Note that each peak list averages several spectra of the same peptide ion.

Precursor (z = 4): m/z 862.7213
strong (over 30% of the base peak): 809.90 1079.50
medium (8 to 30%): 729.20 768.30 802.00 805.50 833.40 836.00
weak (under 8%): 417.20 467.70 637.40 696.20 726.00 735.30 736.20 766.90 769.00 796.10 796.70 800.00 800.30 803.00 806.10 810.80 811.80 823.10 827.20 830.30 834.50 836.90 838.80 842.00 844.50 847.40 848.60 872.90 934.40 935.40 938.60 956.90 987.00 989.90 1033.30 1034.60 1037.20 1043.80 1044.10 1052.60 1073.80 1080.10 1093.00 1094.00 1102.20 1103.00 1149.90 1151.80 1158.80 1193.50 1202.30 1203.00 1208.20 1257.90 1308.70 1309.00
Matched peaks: 637.40 -> y5, 833.40 -> y7, 934.40 -> y8, 768.30 -> y22+++, 1079.50 -> y31+++, 1158.80 -> b23++, 1208.20 -> b24++, 1257.90 -> b25++, 834.50 -> y7 M+1, 935.40 -> y8 M+1
Best match: LVPGDVLLSNHPIAGGVHLPDLTVVTPVFDNNK
How sure: high
Mods: none
Organism: Schizosaccharomyces pombe
Order taken from the database: L1-V2, P3-H11, P12-T23, P27-V28, F29-K33

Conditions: Organism: Schizosaccharomyces pombe. Which fragmentation method? CID. MS2 resolution: low (0.5 m/z tolerance).